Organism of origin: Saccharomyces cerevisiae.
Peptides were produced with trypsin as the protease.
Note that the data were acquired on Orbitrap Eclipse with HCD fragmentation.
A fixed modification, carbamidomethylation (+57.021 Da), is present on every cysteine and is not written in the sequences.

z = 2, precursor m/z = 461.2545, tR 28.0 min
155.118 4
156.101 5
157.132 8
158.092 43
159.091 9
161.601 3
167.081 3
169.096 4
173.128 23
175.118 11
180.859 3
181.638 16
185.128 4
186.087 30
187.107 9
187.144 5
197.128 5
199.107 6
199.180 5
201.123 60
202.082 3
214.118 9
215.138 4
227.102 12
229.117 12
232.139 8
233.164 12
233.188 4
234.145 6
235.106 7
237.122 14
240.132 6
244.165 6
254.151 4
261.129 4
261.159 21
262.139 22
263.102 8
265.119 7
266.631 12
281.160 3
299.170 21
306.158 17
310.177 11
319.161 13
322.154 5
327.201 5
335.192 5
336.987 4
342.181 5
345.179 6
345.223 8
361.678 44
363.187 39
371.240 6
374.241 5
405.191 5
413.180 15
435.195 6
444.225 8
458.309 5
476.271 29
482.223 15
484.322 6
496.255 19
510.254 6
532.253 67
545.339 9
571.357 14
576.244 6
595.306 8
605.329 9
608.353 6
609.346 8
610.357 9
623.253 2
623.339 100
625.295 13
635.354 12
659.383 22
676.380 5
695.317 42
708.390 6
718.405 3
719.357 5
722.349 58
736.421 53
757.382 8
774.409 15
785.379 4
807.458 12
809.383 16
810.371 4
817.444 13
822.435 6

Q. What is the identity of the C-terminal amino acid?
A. Residue: lysine (K).

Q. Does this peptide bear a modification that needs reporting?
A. None.

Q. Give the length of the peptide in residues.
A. Peptide length = 8 residues.

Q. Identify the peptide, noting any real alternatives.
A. NAIFLTDK, confident, 99%

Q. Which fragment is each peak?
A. 158.092 (a2), 186.087 (b2), 262.139 (y2), 281.160 (b3-H2O), 299.170 (b3), 345.179 (y3-H2O), 363.187 (y3), 374.241 (IFL internal), 476.271 (y4), 605.329 (y5-H2O), 623.339 (y5), 718.405 (y6-H2O), 736.421 (y6), 757.382 (b7-H2O), 807.458 (y7)
Likely also present: FDNSLIGR [z=2] - 175.118 (y1), 232.139 (y2), 263.102 (b2), 345.223 (y3), 458.309 (y4), 545.339 (y5), 659.383 (y6), 774.409 (y7)